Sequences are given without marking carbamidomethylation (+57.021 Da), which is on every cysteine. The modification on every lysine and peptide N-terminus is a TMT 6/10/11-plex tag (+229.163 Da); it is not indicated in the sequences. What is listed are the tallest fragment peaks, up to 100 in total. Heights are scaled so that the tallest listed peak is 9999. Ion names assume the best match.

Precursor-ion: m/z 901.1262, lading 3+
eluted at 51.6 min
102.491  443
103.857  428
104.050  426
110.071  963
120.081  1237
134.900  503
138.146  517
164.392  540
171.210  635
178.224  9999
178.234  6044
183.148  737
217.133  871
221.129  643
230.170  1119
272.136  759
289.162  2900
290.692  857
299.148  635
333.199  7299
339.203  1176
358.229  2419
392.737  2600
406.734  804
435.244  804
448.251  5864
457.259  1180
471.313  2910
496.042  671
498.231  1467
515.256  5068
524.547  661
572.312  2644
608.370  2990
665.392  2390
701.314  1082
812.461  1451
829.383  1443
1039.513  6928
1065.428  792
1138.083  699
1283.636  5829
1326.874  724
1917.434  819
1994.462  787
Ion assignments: {"y2": 289.162, "y4": 515.256, "y6": 701.314, "y7": 829.383, "y9": 1039.513, "y11": 1283.636, "b1": 358.229, "b2": 471.313, "b3": 608.370, "b4": 665.392, "b4²⁺": 333.199, "b5": 812.461, "b5²⁺": 406.734, "b6²⁺": 457.259, "y2-NH3": 272.136, "y4-NH3": 498.231, "b6-H2O²⁺": 448.251, "b8-H2O²⁺": 572.312, "int(PLQ)": 339.203, "H immonium": 110.071, "F immonium": 120.081, "tag ion": 230.170}
Ranking:
1. QLHGFTFTEQPFPLQGEPENR [secure]
Elemental formula: C120[13C]4H182N31[15N]O36 | Error: +2.5 ppm | Intensity explained: 65% | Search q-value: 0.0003 | Observed mass: 2700.357 Da | Order taken from the database: F7-Q10, P11-F12, P13-L14, G16-E17, P18-E19, N20-R21

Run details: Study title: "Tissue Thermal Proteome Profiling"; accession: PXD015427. This one is from Rattus norvegicus. Protein digestion was performed with trypsin. Tandem mass spectra were obtained on Q Exactive by means of HCD fragmentation.